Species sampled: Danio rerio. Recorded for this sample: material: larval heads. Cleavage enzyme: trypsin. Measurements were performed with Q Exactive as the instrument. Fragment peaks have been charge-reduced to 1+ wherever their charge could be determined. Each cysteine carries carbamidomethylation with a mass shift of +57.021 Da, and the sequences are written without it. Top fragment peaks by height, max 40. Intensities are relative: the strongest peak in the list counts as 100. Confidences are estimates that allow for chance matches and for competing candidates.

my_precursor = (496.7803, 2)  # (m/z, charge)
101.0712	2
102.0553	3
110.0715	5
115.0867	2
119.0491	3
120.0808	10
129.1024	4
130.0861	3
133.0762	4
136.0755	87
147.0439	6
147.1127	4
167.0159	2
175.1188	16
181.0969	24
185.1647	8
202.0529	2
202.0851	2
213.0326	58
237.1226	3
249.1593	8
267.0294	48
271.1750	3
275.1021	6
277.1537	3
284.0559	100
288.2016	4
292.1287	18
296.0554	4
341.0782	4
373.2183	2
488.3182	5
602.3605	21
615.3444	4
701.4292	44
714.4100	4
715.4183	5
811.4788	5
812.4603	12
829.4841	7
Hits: {"YQVNSIIR": "99%"}
Mass error: +1.0 ppm
Matched intensity: 41%
Bonds covered: 6 of 7
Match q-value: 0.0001
From protein: Aggrecan core protein isoform X1 (acana, A0AC58G0T4)
Observed mass: 991.546 Da
Order not shown by the fragments: S5-I6
Peaks accounted for: 175.12 [y1], 288.20 [y2], 488.32 [y4], 602.36 [y5], 701.43 [y6], 829.48 [y7], 292.13 [b2], 271.18 [y2-17], 811.48 [y7-18], 812.46 [y7-17], 275.10 [b2-17], 101.07 [imm(Q)], 136.08 [imm(Y)]